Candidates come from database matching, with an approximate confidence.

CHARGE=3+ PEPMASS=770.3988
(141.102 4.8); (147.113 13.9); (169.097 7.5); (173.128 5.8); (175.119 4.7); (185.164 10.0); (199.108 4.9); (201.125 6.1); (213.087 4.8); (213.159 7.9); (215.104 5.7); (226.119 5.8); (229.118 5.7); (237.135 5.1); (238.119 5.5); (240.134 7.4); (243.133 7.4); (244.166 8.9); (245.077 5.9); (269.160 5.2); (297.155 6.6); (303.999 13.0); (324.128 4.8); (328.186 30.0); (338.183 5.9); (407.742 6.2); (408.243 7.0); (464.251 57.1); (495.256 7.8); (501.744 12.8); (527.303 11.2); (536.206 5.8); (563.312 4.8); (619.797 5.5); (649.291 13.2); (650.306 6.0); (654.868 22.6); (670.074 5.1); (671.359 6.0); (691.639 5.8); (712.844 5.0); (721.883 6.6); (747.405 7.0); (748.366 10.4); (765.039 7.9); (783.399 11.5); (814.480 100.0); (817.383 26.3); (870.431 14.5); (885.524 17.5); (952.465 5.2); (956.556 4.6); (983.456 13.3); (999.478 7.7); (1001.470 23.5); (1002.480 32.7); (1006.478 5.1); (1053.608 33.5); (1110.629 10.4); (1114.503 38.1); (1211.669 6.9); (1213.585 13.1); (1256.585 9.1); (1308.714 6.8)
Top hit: GEHPDLPAPSPTGPAAPSTLQLR
Estimated confidence: 99%
PTMs: none; Chemical formula: C101H161N29O33; Theoretical neutral mass: 2308.1812 Da
Explained peaks:
(141.102 4.8) internal PA-CO; (147.113 13.9) none; (169.097 7.5) internal PA; (173.128 5.8) none; (175.119 4.7) y1; (185.164 10.0) none; (199.108 4.9) internal PT; (201.125 6.1) internal DL-CO; (213.087 4.8) internal PD; (213.159 7.9) none; (215.104 5.7) none; (226.119 5.8) internal GPA; (229.118 5.7) internal DL; (237.135 5.1) none; (238.119 5.5) none; (240.134 7.4) internal PAA; (243.133 7.4) none; (244.166 8.9) none; (245.077 5.9) none; (269.160 5.2) none; (297.155 6.6) internal GPAA; (303.999 13.0) none; (324.128 4.8) b3; (328.186 30.0) none; (338.183 5.9) none; (407.742 6.2) y7(2+); (408.243 7.0) none; (464.251 57.1) none; (495.256 7.8) internal PTGPAA; (501.744 12.8) none; (527.303 11.2) y10(2+); (536.206 5.8) b5; (563.312 4.8) none; (619.797 5.5) b13-H2O(2+); (649.291 13.2) b6; (650.306 6.0) none; (654.868 22.6) y13(2+); (670.074 5.1) none; (671.359 6.0) none; (691.639 5.8) none; (712.844 5.0) b15(2+); (721.883 6.6) none; (747.405 7.0) none; (748.366 10.4) b16(2+); (765.039 7.9) none; (783.399 11.5) none; (814.480 100.0) y7; (817.383 26.3) b8; (870.431 14.5) none; (885.524 17.5) y8; (952.465 5.2) none; (956.556 4.6) y9; (983.456 13.3) b10-H2O; (999.478 7.7) none; (1001.470 23.5) b10; (1002.480 32.7) b21-H2O(2+); (1006.478 5.1) none; (1053.608 33.5) y10; (1110.629 10.4) y11; (1114.503 38.1) none; (1211.669 6.9) y12; (1213.585 13.1) none; (1256.585 9.1) b13; (1308.714 6.8) y13
Probable co-eluting peptide: VDLVDESGYVPGYK, 2+, precursor 770.88. Ions: 147.113 (y1), 215.104 (b2), 328.186 (b3), 464.251 (y4), 783.399 (y7), 870.431 (y8), 999.478 (y9), 1114.503 (y10)

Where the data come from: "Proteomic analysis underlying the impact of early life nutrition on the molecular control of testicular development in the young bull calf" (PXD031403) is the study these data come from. Biological source: Bos taurus. Sample details: material: testes parenchyma. The peptides come from proteins digested with trypsin. Fragmentation: HCD; instrument: Q Exactive.